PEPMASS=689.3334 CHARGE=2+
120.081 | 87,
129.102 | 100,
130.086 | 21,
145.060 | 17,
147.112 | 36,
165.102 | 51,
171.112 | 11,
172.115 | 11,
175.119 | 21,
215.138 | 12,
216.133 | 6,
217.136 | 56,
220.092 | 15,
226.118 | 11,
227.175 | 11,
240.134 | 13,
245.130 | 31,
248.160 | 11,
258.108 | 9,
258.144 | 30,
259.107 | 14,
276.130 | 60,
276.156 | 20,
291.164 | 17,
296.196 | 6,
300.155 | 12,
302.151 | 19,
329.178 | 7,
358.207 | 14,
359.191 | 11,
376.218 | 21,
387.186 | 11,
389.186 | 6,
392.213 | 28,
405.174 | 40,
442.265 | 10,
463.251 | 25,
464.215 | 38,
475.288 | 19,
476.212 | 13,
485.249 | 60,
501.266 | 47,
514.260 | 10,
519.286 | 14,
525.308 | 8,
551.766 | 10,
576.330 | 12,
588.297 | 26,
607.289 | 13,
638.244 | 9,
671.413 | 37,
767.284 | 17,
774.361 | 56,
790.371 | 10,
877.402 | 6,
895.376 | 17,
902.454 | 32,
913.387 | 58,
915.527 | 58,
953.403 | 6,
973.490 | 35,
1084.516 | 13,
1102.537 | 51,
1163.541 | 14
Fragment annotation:
y1	147.112
y2	276.156
y4	501.266
y5	588.297
y7	774.361
y8	902.454
y9	973.490
b2	276.130
b3	405.174
b4	476.212
b7	790.371
b8	877.402
b10(2+)	551.766
y1-18	129.102
y1-17	130.086
y2-18	258.144
y3-17	387.186
b2-17	259.107
internal-PQ	226.118
internal-QE	258.108
internal-EAK	329.178
F immonium	120.081
Best candidate: FQEAKGESPQEK
Estimated probability: 0.99
Formula: C59H92N16O22
Error: -3.6 ppm
Backbone bonds with an ion: 8 of 11
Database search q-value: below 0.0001
Species: Macaca mulatta
Observed mass: 1376.652 Da

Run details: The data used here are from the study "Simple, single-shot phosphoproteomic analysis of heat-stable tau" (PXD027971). Species in the dataset: Macaca mulatta and Rattus norvegicus. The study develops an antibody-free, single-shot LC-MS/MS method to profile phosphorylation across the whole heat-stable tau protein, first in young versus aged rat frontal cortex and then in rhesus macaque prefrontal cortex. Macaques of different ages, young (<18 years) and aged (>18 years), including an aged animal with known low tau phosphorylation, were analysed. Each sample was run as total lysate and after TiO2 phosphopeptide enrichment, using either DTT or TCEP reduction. Recorded for this sample: material: dorsolateral prefrontal cortex; time: 25.3 years of age; age group: aged; extract: heat-stable fraction, total lysate (unenriched). The protease used was trypsin. For these measurements the instrument was Q Exactive.